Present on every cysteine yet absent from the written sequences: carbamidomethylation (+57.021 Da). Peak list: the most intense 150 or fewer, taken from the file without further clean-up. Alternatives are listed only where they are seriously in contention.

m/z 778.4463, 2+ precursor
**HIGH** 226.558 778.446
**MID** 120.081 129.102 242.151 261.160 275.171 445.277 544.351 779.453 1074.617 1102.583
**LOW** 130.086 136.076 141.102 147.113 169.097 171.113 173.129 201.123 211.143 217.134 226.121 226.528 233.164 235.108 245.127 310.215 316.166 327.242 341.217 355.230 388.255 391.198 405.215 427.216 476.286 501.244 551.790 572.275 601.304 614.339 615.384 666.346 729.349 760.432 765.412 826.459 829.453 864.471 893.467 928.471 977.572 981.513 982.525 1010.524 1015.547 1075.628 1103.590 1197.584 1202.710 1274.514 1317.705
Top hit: VAALVPGDFALQLNK (confidence 0.99)
Formula: C72H118N18O20 | Calculated mass: 1554.8770 Da | Precursor error: +0.7 ppm | Explained intensity: 41% | Bond coverage: 7 of 14 | Neutral mass: 1554.878 Da | Order taken from the database: V1-A2, P6-A10, L11-L13
Fragment annotation:
| m/z | ion |
|---|---|
| 147.11 | y1 +K |
| 261.16 | y2 +N |
| 615.38 | y5 +LQL |
| 1102.58 | y10 |
| 551.79 | y10^2 |
| 171.11 | b2 +VA |
| 242.15 | b3 +A |
| 355.23 | b4 +L |
| 129.10 | y1-H2O |
| 130.09 | y1-NH3 |
| 778.45 | parent^2 |
| 310.22 | internal LVP |
| 120.08 | immonium F |
| 1103.59 | y10 13C |

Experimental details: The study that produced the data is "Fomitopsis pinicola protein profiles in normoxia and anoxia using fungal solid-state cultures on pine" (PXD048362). Derived from Fomitopsis pinicola. The digest was prepared with trypsin. The instrument in this experiment was Orbitrap Exploris 480.